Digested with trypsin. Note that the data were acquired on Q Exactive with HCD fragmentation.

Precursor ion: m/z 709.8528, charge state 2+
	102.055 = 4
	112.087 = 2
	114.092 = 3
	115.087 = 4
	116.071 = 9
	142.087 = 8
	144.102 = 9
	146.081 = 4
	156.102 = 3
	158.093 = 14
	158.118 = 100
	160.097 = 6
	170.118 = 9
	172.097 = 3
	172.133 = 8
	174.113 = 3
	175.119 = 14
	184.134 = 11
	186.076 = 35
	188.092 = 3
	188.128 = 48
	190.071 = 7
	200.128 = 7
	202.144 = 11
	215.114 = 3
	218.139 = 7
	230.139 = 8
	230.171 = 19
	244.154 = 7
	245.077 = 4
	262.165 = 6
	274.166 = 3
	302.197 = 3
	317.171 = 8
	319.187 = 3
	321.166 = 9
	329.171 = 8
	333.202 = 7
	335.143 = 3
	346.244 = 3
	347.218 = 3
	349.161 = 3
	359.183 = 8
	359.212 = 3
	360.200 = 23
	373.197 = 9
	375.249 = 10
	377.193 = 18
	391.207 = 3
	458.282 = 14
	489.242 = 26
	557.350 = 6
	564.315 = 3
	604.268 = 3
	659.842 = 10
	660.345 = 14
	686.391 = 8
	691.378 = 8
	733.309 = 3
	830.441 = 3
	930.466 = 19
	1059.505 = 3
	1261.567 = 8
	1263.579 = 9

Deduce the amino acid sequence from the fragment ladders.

Precursor at m/z 709.8528 and 2+, hence neutral mass 1417.691 Da.

y series (read from the C-terminus; start 19.018, water plus a proton):
y1 175.119: +156.101 = R
y 360.200: +185.081 = a gap that could be A + N, or G + Q
y 489.242: +129.042 = E
y 604.268: +115.026 = D
y 733.309: +129.041 = E
Mass difference, last y ion to MH+: 685.39 = an unassigned stretch

The b ions, taken from the N-terminus, build up from a proton (1.007):
b 458.282: +457.275 = a gap that could be D + L/I, or E + V, or M + P, after taking off the terminal +229.16
b 557.350: +99.068 = V
b 686.391: +129.041 = E
b 930.466: +244.075 = a gap that could be D + E, or M(+15.99) + P
b 1059.505: +129.039 = E

Combined: (457.275 Da)VEEDE(185.081 Da)R. These steps give only the mass of each gap.

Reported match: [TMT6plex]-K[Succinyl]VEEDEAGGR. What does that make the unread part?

457.275 Da is [TMT6plex]-K[Succinyl], whose residues add up to 457.274.
185.081 Da is AGG, whose residues add up to 185.080.
The peptide's calculated mass is 1417.689 Da.

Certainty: 0.90
Labelled peaks:
175.12 y1
360.20 y4
489.24 y5
604.27 y6
733.31 y7
458.28 b1
557.35 b2
686.39 b3
930.47 b5
1059.51 b6
158.09 y1-17
215.11 y2-17
102.06 immonium E
112.09 immonium R-17
230.17 cleaved tag